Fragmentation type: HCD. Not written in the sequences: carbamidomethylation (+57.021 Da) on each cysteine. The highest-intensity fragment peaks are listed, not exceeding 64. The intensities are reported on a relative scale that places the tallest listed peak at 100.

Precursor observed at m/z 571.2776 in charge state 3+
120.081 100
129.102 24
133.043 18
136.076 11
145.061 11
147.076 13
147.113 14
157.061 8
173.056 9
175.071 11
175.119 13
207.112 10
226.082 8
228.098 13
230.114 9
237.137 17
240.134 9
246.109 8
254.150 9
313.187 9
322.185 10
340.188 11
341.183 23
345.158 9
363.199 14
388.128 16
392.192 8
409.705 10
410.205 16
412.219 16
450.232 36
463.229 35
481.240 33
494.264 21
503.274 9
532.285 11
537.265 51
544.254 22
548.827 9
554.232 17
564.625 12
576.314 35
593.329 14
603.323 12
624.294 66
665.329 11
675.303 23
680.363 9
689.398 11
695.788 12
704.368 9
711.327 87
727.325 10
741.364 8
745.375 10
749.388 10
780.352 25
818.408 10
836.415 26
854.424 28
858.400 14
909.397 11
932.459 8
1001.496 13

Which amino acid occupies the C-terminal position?
Arginine (R).

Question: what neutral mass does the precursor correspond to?
The value is 1710.811 Da, the product of (m/z − 1.00728) and 3.

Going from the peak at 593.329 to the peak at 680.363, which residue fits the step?
The separation is 87.034, consistent with serine (S) at residue mass 87.032.

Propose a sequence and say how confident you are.
KTYSLSSSFSSSSSTR, 99%

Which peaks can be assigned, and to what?
120.08 → imm. F
136.08 → imm. Y
147.08 → internal SS-CO
157.06 → internal SS-H2O
175.07 → internal SS
175.12 → y1+
363.20 → y3+
450.23 → y4+
537.27 → y5+
593.33 → b5+
624.29 → y6+
680.36 → b6+
711.33 → y7+
749.39 → b7-H2O+
836.42 → b8-H2O+
854.42 → b8+
858.40 → y8+
1001.50 → b9+

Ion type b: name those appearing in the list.
b5, b6, b8 and b9.

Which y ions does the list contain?
y1, y3, y4, y5, y6, y7 and y8.

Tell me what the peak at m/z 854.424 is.
The peak at m/z 854.424 is b8+: the first 8 residues (KTYSLSSS), charge 1+.